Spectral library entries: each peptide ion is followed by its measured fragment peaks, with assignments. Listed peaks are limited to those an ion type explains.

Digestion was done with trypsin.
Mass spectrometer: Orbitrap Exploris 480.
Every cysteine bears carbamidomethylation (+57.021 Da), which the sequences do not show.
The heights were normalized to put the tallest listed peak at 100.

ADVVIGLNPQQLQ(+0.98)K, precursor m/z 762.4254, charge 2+
147.114 / 6.2% = y1,
171.150 / 5.9% = int. VV-CO,
185.165 / 7.7% = int. VI-CO,
187.072 / 13.3% = b2,
199.144 / 7.7% = int. VV,
213.159 / 4.1% = int. VI,
215.103 / 4.2% = int. DV,
226.120 / 6.4% = int. PQ,
258.144 / 13.2% = a3,
276.154 / 3.4% = y2,
286.139 / 100.0% = b3,
314.170 / 3.6% = int. DVV,
354.175 / 16.1% = int. PQQ,
357.216 / 13.5% = a4,
385.207 / 35.7% = b4,
389.240 / 4.3% = y3,
398.240 / 4.3% = int. IGLN,
467.262 / 8.1% = int. PQQL,
498.292 / 5.1% = b5,
500.274 / 4.2% = y4-NH3,
517.301 / 5.5% = y4,
555.316 / 5.8% = b6,
596.300 / 5.3% = int. PQQLQ(+0.98),
725.391 / 3.2% = y6-NH3,
742.411 / 57.7% = y6,
856.455 / 29.7% = y7,
969.539 / 12.4% = y8,
1026.557 / 78.7% = y9,
1139.642 / 42.7% = y10,
1238.702 / 7.4% = y11
P(correct): 0.99

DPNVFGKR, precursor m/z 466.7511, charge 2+
120.081 / 100.0% = F immonium,
175.119 / 46.0% = y1,
185.092 / 69.9% = a2,
327.132 / 18.8% = b3,
360.234 / 15.6% = y3,
400.726 / 17.3% = y7-NH3²⁺,
409.237 / 41.8% = y7²⁺,
507.301 / 42.8% = y4,
606.376 / 33.2% = y5,
720.417 / 47.0% = y6
P(correct): 0.99

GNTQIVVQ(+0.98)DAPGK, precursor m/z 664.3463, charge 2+
172.072 / 27.7% = b2,
230.113 / 25.9% = int. TQ,
273.119 / 17.4% = b3,
301.186 / 100.0% = y3,
372.224 / 22.0% = y4,
383.163 / 15.7% = b4-H2O,
384.154 / 13.3% = b4-NH3,
415.180 / 10.3% = int. VQ(+0.98)DA,
487.248 / 15.8% = y5,
616.297 / 25.1% = y6,
715.360 / 35.1% = y7,
814.431 / 62.7% = y8,
927.517 / 39.6% = y9
P(correct): 0.99

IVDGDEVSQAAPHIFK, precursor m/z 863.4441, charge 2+
185.165 / 100.0% = a2,
213.160 / 30.8% = b2,
235.120 / 19.8% = int. PH,
294.182 / 17.3% = y2,
387.154 / 12.6% = int. VDGD,
407.266 / 18.2% = y3,
417.127 / 24.2% = int. DGDE,
629.279 / 10.6% = b6,
641.375 / 86.8% = y5,
712.413 / 20.9% = y6,
783.453 / 42.2% = y7,
998.544 / 72.6% = y9,
1097.608 / 22.3% = y10,
1226.656 / 11.6% = y11,
1513.739 / 46.9% = y14
P(correct): 0.99